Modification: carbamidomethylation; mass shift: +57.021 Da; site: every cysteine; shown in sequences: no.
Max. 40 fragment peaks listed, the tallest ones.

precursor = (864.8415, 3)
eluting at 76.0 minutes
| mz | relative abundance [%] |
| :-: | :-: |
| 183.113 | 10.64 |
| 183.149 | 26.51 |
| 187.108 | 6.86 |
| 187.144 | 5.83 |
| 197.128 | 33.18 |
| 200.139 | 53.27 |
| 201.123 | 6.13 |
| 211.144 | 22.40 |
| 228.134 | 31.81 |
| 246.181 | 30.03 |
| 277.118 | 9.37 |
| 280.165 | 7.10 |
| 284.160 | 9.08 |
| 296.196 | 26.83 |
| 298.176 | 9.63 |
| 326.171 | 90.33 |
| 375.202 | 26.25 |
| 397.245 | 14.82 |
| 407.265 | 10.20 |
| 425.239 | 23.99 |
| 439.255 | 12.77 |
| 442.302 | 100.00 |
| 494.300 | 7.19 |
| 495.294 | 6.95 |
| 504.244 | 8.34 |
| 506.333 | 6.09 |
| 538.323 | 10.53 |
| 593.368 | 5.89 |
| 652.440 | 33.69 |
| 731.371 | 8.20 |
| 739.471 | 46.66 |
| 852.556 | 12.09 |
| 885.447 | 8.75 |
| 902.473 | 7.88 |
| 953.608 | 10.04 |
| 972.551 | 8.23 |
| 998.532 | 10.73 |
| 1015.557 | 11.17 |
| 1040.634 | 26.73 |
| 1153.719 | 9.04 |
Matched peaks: 246.181 y2 +VK, 442.302 y4 +PV, 652.440 y6 +PL, 739.471 y7 +S, 852.556 y8 +L, 953.608 y9 +T, 1040.634 y10 +S, 1153.719 y11 +I, 228.134 b2 +NL, 375.202 b3 +F, 504.244 b4 +E, 731.371 b7 +GGI, 902.473 b8 +K[Carbamyl], 1015.557 b9 +L, 885.447 b8-NH3, 998.532 b9-NH3, 200.139 a2, 183.113 IS-H2O internal, 183.149 LP-CO internal, 197.128 PV internal, 201.123 IS internal, 211.144 LP internal, 277.118 FE internal, 280.165 LSP-H2O internal, 296.196 PVV internal, 298.176 LSP internal, 326.171 PLD internal, 407.265 PLPV internal, 425.239 PLDV internal, 439.255 LPLD internal, 506.333 PLPVV internal, 538.323 PLDVI internal
Proposed peptides: {"NLFEGGIK[Carbamyl]LPLDVISTLSPLPVVK": "low", "NLFEGGIK[Carbamyl]LPLDVISTISPLPVVK": "low"}
These differ only by I and L, which have the same mass.

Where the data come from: Protease: trypsin. The fragmentation method was HCD.